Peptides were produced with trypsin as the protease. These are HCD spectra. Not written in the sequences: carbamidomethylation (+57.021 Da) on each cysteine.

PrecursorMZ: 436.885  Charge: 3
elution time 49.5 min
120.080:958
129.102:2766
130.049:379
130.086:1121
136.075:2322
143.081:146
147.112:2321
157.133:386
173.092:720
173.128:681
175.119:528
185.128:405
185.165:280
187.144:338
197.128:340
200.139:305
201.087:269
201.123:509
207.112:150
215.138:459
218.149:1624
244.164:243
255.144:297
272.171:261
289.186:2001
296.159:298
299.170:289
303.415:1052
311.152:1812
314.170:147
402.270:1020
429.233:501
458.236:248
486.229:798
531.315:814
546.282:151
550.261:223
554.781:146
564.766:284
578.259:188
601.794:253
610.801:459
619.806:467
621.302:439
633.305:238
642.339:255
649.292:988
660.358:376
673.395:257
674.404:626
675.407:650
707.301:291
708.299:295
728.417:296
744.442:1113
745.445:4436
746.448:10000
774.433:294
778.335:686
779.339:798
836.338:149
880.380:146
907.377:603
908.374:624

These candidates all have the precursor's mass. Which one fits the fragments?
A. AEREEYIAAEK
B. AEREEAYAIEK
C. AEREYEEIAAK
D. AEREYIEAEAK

Option C.

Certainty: 0.99
Identified fragments: 129.102 y1-H2O+, 130.086 y1-NH3+, 136.075 Imm-Y, 147.112 y1+, 173.092 a2+, 200.139 y2-H2O+, 201.087 b2+, 201.123 y2-NH3+, 218.149 y2+, 289.186 y3+, 296.159 int EIA-H2O, 314.170 int EIA, 402.270 y4+, 458.236 a4+, 486.229 b4+, 531.315 y5+, 554.781 y9++, 578.259 int EREY, 621.302 a5+, 642.339 y6-H2O+, 649.292 b5+, 660.358 y6+, 778.335 b6+, 907.377 b7+, 908.374 b7+ isotope